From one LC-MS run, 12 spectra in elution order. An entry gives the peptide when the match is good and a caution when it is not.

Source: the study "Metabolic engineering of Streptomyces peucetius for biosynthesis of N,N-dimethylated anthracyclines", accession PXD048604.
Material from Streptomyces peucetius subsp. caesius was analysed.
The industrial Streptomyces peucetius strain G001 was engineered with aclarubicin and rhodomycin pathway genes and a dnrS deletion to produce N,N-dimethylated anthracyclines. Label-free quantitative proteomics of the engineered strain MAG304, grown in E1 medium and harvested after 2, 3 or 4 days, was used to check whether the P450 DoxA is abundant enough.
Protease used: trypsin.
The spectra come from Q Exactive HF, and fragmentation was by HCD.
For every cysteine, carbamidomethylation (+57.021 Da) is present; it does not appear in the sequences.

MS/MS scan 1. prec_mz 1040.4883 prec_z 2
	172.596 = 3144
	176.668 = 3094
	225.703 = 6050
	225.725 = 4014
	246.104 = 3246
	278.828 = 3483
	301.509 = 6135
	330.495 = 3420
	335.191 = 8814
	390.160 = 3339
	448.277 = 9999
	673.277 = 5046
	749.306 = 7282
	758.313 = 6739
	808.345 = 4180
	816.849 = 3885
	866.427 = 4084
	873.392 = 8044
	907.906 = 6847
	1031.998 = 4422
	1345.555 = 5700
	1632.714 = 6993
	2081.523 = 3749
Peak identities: 335.191 y(3); 448.277 y(4); 873.392 b(7); 1345.555 b(11); 673.277 b(11)++; 1632.714 b(14); 816.849 b(14)++; 758.313 b(13)-H2O++; 808.345 b(14)-NH3++; 907.906 b(16)-H2O++
Call: SFESHREHYGDTSVLSTK (confidence 60%)

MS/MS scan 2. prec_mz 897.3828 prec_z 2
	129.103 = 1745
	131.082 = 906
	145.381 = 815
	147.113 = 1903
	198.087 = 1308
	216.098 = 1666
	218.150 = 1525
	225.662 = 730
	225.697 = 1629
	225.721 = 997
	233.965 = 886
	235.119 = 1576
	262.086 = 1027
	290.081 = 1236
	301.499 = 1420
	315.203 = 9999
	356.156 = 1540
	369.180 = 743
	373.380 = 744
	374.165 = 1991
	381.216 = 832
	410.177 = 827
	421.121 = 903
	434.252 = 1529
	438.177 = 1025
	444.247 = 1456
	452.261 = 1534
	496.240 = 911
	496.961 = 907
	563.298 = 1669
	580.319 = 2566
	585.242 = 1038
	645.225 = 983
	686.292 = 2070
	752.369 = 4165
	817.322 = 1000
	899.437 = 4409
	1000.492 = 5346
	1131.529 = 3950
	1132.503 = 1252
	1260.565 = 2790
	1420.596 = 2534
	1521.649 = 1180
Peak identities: 147.113 y(1); 218.150 y(2); 315.203 y(3); 452.261 y(4); 580.319 y(5); 752.369 y(7); 899.437 y(8); 1000.492 y(9); 1131.529 y(10); 1260.565 y(11); 1420.596 y(12); 1521.649 y(13); 374.165 b(4); 129.103 y(1)-H2O; 434.252 y(4)-H2O; 563.298 y(5)-NH3; 356.156 b(4)-H2O; 645.225 b(6)-H2O; 131.082 a(2); 198.087 internal NT-H2O; 216.098 internal NT; 235.119 internal HP; 262.086 internal TC; 290.081 internal CE; 421.121 internal CEM
Call: ASNTCEMTFGDQHPAK (confidence 99%)
PTMs: only the fixed ones | Calculated monoisotopic mass: 1792.7509 Da | Species: Streptomyces peucetius | Residues the ladder does not order: A1-N3, G10-D11

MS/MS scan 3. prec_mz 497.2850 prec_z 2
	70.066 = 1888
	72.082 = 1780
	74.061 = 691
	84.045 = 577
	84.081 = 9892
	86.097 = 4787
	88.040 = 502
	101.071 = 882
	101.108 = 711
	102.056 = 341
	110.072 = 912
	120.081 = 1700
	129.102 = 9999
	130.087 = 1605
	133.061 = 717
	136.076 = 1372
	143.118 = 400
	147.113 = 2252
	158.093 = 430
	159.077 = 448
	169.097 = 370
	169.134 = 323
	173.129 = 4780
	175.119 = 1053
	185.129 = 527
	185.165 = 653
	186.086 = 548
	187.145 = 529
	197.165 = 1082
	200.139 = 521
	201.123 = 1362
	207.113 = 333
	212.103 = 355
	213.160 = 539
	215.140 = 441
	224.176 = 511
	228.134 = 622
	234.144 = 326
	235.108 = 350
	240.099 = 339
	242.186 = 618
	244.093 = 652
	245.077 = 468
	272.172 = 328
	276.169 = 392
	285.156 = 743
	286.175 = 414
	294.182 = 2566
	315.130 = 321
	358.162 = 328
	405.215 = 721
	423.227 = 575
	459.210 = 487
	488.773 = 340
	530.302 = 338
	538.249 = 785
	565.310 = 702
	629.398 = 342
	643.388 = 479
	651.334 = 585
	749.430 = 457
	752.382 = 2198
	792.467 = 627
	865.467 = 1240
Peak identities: 147.113 y(1); 294.182 y(2); 423.227 y(3); 538.249 y(4); 651.334 y(5); 752.382 y(6); 865.467 y(7); 242.186 b(2); 286.175 b(5)++; 129.102 y(1)-H2O; 130.087 y(1)-NH3; 276.169 y(2)-H2O; 405.215 y(3)-H2O; 224.176 b(2)-H2O; 101.108 a(1); 488.773 prec-NH3++; 358.162 internal IDE; 459.210 internal TIDE; 74.061 T immonium; 84.045 E-H2O immonium; 84.081 K-NH3 immonium; 86.097 L/I immonium; 88.040 D immonium; 102.056 E immonium; 120.081 F immonium
Call: KLTIDEFK (confidence 99%)
PTMs: none | Calculated monoisotopic mass: 992.5542 Da | Species: Streptomyces peucetius | Residues the ladder does not order: none

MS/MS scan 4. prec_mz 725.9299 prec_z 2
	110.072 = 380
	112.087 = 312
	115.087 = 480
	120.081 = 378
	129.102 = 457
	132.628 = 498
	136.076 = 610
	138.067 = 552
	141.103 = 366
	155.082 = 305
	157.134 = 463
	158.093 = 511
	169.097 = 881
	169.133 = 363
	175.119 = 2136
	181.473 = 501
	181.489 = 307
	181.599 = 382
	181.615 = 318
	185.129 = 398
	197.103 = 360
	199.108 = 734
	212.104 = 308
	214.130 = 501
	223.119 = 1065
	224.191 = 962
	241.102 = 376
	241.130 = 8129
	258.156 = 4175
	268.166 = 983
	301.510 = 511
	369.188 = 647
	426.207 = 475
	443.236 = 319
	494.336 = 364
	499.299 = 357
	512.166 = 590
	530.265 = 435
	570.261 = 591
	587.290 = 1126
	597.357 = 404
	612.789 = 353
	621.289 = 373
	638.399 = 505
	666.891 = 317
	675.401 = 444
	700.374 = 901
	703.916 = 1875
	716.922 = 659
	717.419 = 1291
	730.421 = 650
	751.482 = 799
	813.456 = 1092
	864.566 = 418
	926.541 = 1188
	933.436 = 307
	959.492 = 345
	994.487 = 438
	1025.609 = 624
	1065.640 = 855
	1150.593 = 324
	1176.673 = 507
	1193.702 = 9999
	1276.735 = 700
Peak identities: 175.119 y(1); 443.236 y(4); 530.265 y(5); 587.290 y(6); 700.374 y(7); 813.456 y(8); 926.541 y(9); 1025.609 y(10); 1193.702 y(12); 597.357 y(12)++; 675.401 y(13)++; 258.156 b(2); 638.399 b(6); 751.482 b(7); 864.566 b(8); 1065.640 b(11); 1276.735 b(13); 158.093 y(1)-NH3; 369.188 y(3)-NH3; 426.207 y(4)-NH3; 570.261 y(6)-NH3; 1176.673 y(12)-NH3; 666.891 y(13)-NH3++; 241.130 b(2)-NH3; 716.922 prec-H2O++; 717.419 prec-NH3++; 141.103 internal PA-CO; 155.082 internal GP; 169.097 internal PA; 212.104 internal PN; 268.166 internal PAV; 494.336 internal PAVII; 112.087 R-NH3 immonium
Call: TRPAVIILGSGPNR (confidence 99%)
PTMs: none | Calculated monoisotopic mass: 1449.8416 Da | Residues the ladder does not order: P3-A4, P12-N13

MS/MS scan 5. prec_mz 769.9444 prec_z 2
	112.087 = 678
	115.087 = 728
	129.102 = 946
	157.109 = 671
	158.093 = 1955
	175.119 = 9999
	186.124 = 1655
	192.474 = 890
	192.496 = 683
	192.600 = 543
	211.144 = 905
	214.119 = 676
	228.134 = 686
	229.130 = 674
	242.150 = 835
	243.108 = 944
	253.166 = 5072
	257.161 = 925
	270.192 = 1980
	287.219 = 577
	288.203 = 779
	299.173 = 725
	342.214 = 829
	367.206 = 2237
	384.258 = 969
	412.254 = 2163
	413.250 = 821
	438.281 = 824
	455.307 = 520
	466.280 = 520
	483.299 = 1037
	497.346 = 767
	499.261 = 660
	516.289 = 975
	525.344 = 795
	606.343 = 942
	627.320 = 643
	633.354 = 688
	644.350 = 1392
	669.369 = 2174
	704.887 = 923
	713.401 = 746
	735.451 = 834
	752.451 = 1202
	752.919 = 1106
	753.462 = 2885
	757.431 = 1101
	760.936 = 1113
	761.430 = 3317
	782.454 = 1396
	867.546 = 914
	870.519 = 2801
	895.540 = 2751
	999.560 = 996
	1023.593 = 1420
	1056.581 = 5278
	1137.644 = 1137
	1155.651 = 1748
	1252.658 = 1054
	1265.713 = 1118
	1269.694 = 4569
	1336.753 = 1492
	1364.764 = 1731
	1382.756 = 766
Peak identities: 175.119 y(1); 516.289 y(4); 644.350 y(5); 757.431 y(6); 870.519 y(7); 999.560 y(8); 1056.581 y(9); 1155.651 y(10); 1269.694 y(11); 713.401 y(12)++; 270.192 b(2); 483.299 b(4); 669.369 b(6); 782.454 b(7); 895.540 b(8); 1023.593 b(9); 1137.644 b(10); 1265.713 b(11); 633.354 b(11)++; 1364.764 b(12); 157.109 y(1)-H2O; 158.093 y(1)-NH3; 257.161 y(2)-NH3; 499.261 y(4)-NH3; 627.320 y(5)-NH3; 1252.658 y(11)-NH3; 704.887 y(12)-NH3++; 253.166 b(2)-NH3; 367.206 b(3)-NH3; 466.280 b(4)-NH3; 455.307 a(4); 867.546 a(8); 760.936 prec-H2O++; 761.430 prec-NH3++; 186.124 internal NV-CO; 214.119 internal NV; 228.134 internal QV; 242.150 internal IQ; 243.108 internal QN; 112.087 R-NH3 immonium
Call: LRNVGELIQNQVR (confidence 99%)
PTMs: none | Calculated monoisotopic mass: 1537.8689 Da | Species: Streptomyces peucetius | Residues the ladder does not order: none

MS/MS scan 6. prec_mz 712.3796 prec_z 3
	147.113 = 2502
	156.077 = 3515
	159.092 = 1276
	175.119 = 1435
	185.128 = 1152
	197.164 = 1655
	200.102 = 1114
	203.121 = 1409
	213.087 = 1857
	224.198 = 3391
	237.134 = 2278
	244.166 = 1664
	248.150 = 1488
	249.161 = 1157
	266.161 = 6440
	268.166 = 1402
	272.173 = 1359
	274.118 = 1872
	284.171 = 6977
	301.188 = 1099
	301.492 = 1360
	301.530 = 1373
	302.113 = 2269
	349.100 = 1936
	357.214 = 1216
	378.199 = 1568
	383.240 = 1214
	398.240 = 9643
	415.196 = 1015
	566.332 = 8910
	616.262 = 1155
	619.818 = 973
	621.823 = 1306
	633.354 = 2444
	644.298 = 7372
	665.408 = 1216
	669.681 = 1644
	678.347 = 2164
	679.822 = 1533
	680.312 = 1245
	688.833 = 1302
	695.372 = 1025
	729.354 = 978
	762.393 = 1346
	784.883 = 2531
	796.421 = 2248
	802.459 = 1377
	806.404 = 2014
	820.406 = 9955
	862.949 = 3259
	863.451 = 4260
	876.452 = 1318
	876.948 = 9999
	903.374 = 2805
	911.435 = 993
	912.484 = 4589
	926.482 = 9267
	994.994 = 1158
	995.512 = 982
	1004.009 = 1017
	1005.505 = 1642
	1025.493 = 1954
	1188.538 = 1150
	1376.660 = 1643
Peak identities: 147.113 y(1); 284.171 y(2); 383.240 y(3); 903.374 b(7); 644.298 b(10)++; 679.822 b(11)++; 784.883 b(13)++; 820.406 b(14)++; 876.948 b(15)++; 926.482 b(16)++; 994.994 b(17)++; 266.161 y(2)-H2O; 159.092 W immonium
Call: VADRWCDRLDAPLAIVHK (confidence 90%)
PTMs: only the fixed ones | Calculated monoisotopic mass: 2134.1106 Da | Species: Streptomyces peucetius | Residues the ladder does not order: V1-D7, R8-D10, P12-L13

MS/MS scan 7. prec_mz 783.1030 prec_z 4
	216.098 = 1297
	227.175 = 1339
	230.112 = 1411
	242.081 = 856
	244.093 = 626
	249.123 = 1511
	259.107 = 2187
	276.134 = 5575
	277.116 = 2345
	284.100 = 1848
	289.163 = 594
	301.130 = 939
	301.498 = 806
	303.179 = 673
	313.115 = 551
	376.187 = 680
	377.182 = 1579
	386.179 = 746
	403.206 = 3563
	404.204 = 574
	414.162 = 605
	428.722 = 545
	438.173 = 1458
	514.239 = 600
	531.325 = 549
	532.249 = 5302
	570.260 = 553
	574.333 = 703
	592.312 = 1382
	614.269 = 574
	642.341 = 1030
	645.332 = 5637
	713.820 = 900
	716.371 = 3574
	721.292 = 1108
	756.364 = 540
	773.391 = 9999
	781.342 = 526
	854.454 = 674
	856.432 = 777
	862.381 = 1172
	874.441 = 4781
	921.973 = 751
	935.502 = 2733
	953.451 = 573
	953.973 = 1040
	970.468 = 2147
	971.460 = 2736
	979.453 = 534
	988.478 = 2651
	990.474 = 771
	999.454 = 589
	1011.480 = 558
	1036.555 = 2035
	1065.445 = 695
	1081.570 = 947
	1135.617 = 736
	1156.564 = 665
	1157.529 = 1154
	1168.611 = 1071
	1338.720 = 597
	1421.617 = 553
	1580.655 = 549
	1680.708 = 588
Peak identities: 289.163 y(2); 403.206 y(3); 532.249 y(4); 645.332 y(5); 716.371 y(6); 773.391 y(7); 874.441 y(8); 988.478 y(9); 276.134 b(2); 377.182 b(3); 386.179 y(3)-NH3; 514.239 y(4)-H2O; 756.364 y(7)-NH3; 856.432 y(8)-H2O; 428.722 y(8)-H2O++; 970.468 y(9)-H2O; 971.460 y(9)-NH3; 1157.529 y(10)-NH3; 259.107 b(2)-NH3; 216.098 internal NT; 230.112 internal QT; 244.093 internal NE; 301.130 internal YH
Call: FQTSANESFYHIDSEAGAWNTGAIENNR (confidence 45%) or FQTSANESFYHIDSEAGAWNTGALENNR (confidence 45%)

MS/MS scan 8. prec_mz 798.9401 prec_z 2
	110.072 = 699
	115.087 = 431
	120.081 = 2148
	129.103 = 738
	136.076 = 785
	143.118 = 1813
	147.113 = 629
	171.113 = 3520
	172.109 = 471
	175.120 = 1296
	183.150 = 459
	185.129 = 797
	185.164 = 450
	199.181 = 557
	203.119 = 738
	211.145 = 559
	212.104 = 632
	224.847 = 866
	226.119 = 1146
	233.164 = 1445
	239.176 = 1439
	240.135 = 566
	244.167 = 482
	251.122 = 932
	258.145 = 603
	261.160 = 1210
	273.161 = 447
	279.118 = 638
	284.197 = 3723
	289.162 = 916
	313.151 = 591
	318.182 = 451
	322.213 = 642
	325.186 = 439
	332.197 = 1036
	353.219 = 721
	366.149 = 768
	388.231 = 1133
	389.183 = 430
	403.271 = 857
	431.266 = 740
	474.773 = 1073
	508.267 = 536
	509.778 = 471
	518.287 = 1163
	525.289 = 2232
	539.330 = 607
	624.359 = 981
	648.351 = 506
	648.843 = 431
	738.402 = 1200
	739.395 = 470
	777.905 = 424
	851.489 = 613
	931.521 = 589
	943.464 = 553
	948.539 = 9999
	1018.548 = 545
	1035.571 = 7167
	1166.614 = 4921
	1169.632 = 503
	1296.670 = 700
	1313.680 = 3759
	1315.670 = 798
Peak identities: 175.120 y(1); 289.162 y(2); 388.231 y(3); 525.289 y(4); 624.359 y(5); 738.402 y(6); 851.489 y(7); 948.539 y(8); 474.773 y(8)++; 1035.571 y(9); 518.287 y(9)++; 1166.614 y(10); 1313.680 y(11); 171.113 b(2); 284.197 b(3); 431.266 b(4); 508.267 y(4)-NH3; 931.521 y(8)-NH3; 1018.548 y(9)-NH3; 509.778 y(9)-NH3++; 143.118 a(2); 403.271 a(4); 183.150 internal PL-CO; 185.129 internal AI; 211.145 internal PL; 233.164 internal IF-CO; 251.122 internal FM-CO; 261.160 internal IF; 279.118 internal FM; 325.186 internal PLN; 332.197 internal AIF; 366.149 internal FMS; 110.072 H immonium; 120.081 F immonium
Call: VAIFMSPLNVHVNR (confidence 99%)
PTMs: none | Calculated monoisotopic mass: 1595.8606 Da | Species: Streptomyces peucetius | Residues the ladder does not order: V1-A2

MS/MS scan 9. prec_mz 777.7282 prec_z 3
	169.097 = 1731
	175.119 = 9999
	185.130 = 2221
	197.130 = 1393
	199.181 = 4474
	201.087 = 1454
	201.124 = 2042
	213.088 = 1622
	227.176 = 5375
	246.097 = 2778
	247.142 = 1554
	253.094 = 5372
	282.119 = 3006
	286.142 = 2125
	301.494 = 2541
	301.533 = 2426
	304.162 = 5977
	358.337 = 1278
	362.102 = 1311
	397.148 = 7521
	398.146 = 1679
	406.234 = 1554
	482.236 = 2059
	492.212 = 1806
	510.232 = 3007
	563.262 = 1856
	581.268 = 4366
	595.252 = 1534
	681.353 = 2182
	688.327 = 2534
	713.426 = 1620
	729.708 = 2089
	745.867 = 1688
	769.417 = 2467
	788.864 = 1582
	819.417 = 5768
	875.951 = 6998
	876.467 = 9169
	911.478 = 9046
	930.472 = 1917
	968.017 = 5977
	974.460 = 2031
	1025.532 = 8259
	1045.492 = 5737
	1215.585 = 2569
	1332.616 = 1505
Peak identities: 175.119 y(1); 304.162 y(2); 688.327 y(6); 681.353 y(12)++; 819.417 y(14)++; 875.951 y(15)++; 911.478 y(16)++; 968.017 y(17)++; 1025.532 y(18)++; 729.708 y(19)+++; 282.119 b(3); 397.148 b(4); 510.232 b(5); 581.268 b(6); 974.460 y(8)-NH3; 492.212 b(5)-H2O; 563.262 b(6)-H2O; 482.236 a(5); 185.130 internal LA; 247.142 internal VF; 253.094 internal HD
Call: GSHDLALFETGLVFRPTGEER (confidence 90%)
PTMs: none | Calculated monoisotopic mass: 2330.1655 Da | Species: Streptomyces peucetius | Residues the ladder does not order: G1-S2, F8-E9, T10-R15, P16-E19

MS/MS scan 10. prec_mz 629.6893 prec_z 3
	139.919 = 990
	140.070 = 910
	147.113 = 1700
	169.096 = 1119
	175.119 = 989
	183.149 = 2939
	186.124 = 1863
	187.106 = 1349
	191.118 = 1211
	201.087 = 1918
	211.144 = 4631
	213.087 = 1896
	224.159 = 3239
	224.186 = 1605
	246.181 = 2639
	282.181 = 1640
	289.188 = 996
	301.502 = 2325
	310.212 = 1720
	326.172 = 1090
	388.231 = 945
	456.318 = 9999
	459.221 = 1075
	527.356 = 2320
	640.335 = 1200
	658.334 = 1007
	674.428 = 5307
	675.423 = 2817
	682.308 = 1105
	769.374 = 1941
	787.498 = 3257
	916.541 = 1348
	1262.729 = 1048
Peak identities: 147.113 y(1); 246.181 y(2); 456.318 y(4); 527.356 y(5); 674.428 y(6); 787.498 y(7); 916.541 y(8); 658.334 b(6); 213.087 b(2)-H2O; 326.172 b(3)-H2O; 640.335 b(6)-H2O; 769.374 b(7)-H2O; 169.096 internal AP; 183.149 internal PI-CO; 186.124 internal GK; 201.087 internal AE; 211.144 internal PI; 282.181 internal API; 310.212 internal PIV
Call: ETLGKEEIAEIFAPIVK (confidence 99%)
PTMs: none | Calculated monoisotopic mass: 1886.0401 Da | Species: Streptomyces peucetius | Residues the ladder does not order: E1-E6, E7-A9, P14-I15

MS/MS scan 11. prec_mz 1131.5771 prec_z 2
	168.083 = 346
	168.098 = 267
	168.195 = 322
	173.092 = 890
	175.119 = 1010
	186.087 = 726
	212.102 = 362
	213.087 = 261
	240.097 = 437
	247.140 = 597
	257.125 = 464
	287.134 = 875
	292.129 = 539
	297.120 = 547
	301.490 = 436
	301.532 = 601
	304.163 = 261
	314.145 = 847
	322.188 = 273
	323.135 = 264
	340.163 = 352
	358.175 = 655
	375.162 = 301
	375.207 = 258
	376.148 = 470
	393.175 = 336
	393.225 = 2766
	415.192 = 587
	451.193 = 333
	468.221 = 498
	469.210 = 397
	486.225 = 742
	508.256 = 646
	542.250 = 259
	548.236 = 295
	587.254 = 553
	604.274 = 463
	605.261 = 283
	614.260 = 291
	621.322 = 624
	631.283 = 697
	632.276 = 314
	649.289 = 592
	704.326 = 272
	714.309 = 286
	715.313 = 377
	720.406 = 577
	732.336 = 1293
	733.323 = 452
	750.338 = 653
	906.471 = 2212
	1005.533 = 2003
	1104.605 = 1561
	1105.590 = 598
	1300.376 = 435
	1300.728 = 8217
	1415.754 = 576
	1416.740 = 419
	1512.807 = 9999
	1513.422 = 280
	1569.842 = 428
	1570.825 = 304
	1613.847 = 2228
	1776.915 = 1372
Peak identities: 175.119 y(1); 322.188 y(2); 393.225 y(3); 508.256 y(4); 720.406 y(6); 906.471 y(8); 1005.533 y(9); 1104.605 y(10); 1300.728 y(12); 1415.754 y(13); 1512.807 y(14); 1613.847 y(15); 1776.915 y(16); 173.092 b(2); 358.175 b(4); 486.225 b(5); 649.289 b(6); 750.338 b(7); 212.102 b(3)-H2O; 340.163 b(4)-H2O; 468.221 b(5)-H2O; 469.210 b(5)-NH3; 631.283 b(6)-H2O; 632.276 b(6)-NH3; 732.336 b(7)-H2O; 733.323 b(7)-NH3; 186.087 internal GQ; 213.087 internal PD; 257.125 internal QQ; 287.134 internal TGQ; 292.129 internal QY; 314.145 internal GQQ; 393.175 internal QYT; 415.192 internal TGQQ
Call: ATGQQYTPDPVVVGEVLDAFR (confidence 99%)
PTMs: none | Calculated monoisotopic mass: 2261.1328 Da | Residues the ladder does not order: A1-T2, G3-Q4, P10-V11, G14-E15, V16-L17

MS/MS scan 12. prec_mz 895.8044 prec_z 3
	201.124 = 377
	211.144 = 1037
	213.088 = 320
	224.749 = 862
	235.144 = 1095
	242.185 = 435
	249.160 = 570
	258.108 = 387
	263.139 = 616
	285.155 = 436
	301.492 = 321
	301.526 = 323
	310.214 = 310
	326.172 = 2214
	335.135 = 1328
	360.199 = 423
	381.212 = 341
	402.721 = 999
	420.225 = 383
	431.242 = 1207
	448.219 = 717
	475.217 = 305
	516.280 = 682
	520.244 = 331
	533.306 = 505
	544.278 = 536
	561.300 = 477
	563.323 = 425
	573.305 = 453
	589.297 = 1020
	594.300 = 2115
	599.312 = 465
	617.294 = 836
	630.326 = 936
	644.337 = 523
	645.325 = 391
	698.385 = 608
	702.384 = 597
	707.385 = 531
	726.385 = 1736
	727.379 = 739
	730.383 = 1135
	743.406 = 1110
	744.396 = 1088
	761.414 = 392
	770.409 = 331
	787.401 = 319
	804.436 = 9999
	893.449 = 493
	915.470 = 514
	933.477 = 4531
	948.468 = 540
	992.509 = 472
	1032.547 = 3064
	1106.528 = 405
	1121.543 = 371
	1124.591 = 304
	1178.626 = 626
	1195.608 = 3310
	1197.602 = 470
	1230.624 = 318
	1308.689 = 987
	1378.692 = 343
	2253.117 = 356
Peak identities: 360.199 y(3); 594.300 y(5); 707.385 y(6); 804.436 y(7); 402.721 y(7)++; 933.477 y(8); 1032.547 y(9); 1195.608 y(10); 1308.689 y(11); 335.135 b(3); 448.219 b(4); 561.300 b(5); 761.414 b(7); 1230.624 b(12); 787.401 y(7)-NH3; 915.470 y(8)-H2O; 589.297 y(10)-H2O++; 544.278 b(5)-NH3; 644.337 b(6)-H2O; 645.325 b(6)-NH3; 743.406 b(7)-H2O; 744.396 b(7)-NH3; 420.225 a(4); 533.306 a(5); 201.124 internal TV; 211.144 internal PL; 235.144 internal YV-CO; 263.139 internal YV; 285.155 internal GNL; 310.214 internal VPL; 326.172 internal PLD; 573.305 internal PIYAQ; 617.294 internal PLDSGF; 630.326 internal PIYAQG
Call: YGNLLTVPLDSGFLYVEPIYAQGR (confidence 99%)
PTMs: none | Calculated monoisotopic mass: 2684.3850 Da | Species: Streptomyces peucetius | Residues the ladder does not order: Y1-N3, T6-V7, P8-G12, Y20-A21, Q22-R24